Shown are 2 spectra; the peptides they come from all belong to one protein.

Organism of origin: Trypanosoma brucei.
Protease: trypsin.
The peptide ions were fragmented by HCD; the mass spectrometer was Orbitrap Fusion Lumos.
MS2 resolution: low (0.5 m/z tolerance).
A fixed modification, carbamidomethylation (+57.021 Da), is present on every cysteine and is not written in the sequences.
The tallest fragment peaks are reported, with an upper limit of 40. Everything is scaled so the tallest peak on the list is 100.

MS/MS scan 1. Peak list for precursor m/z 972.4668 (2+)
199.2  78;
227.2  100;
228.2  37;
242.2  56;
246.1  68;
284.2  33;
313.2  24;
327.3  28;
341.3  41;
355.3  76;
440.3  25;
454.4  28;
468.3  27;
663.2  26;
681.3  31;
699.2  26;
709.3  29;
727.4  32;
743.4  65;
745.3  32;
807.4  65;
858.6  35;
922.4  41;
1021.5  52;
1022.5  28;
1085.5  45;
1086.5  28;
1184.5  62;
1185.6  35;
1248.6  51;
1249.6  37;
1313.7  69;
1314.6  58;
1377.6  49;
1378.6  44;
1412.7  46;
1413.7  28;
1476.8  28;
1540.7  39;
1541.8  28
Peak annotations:
199.2	a2
227.2	b2
246.1	y2
440.3	a5
468.3	b5
807.4	y7
922.4	y8
1085.5	y9
1086.5	y9 M+1
1248.6	y10
1249.6	y10 M+1
1377.6	y11
1378.6	y11 M+1
1476.8	y12
Proposed peptides:
1. ILLGAVEYYDGQM[Oxidation]NDAR: 0.99

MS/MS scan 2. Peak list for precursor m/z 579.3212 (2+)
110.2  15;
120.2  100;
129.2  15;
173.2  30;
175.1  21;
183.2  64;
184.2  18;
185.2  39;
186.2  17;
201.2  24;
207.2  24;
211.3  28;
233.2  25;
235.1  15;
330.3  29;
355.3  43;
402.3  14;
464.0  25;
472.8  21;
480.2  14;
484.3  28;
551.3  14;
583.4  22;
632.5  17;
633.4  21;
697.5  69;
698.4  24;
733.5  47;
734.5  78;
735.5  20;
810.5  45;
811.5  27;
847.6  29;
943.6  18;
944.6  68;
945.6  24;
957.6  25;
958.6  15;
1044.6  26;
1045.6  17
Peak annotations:
110.2	immonium H
120.2	immonium F
129.2	y1-H2O
173.2	a2
183.2	b2-H2O
201.2	b2
330.3	b3-H2O
355.3	y3
484.3	y4
583.4	y5
697.5	y6
698.4	y6 M+1
810.5	y7
811.5	y7 M+1
957.6	y8
958.6	y8 M+1
1044.6	y9
1045.6	y9 M+1
Proposed peptides:
1. LSFLNVEHAK: 0.99

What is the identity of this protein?
Glycerol-3-phosphate dehydrogenase (Tb11.02.5280, Q384S7).

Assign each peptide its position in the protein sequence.
ILLGAVEYYDGQMNDAR (215-231), LSFLNVEHAK (556-565).

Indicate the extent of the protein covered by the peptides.
Covered residues: 27/603 (4%).